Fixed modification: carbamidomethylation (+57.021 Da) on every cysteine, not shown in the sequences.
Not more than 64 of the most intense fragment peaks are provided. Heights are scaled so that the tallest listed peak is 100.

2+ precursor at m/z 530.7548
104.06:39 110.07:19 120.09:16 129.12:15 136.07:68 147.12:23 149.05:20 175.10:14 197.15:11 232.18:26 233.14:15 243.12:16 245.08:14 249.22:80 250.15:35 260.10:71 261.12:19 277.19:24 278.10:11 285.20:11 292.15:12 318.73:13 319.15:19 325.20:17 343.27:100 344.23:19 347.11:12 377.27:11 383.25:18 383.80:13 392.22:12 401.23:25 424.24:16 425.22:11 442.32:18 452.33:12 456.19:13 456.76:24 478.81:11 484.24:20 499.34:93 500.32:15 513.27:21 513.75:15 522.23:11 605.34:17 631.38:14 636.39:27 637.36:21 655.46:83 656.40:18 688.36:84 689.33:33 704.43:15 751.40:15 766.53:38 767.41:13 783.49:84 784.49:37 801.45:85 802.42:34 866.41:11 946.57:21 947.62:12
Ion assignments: 801.45 is y7 | 688.36 is y6 | 260.10 is b2 | 802.42 is y7 isotope | 689.33 is y6 isotope | 232.18 is y2 or a2 | 401.23 is y7++ | 484.24 is y4 | 110.07 is immonium H | 243.12 is b2-NH3 | 120.09 is immonium F | 631.38 is y5 | 175.10 is y1 | 347.11 is y3
First choice: MQIGFHDGR (near certain)
Molecular formula: C45H69N15O13S | Calculated monoisotopic mass: 1059.4920 Da | Error: +2.9 ppm | Organism: Nitrosopumilus maritimus | Neutral mass: 1059.495 Da | Order taken from the database: M1-Q2, D7-G8

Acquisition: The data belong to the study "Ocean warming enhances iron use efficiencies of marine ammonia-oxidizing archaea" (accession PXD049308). Source organism: Nitrosopumilus maritimus SCM1. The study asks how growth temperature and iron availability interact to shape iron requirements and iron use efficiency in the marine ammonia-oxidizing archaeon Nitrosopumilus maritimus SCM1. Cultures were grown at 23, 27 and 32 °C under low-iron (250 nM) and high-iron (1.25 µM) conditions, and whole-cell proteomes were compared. Sample details: strain: SCM1; material: whole cells; medium: trace metal clean medium with 1 mM ammonia. The peptides result from digestion with trypsin. The measurements were made on Orbitrap Fusion. Low-resolution MS/MS; allow 0.5 m/z on fragment masses.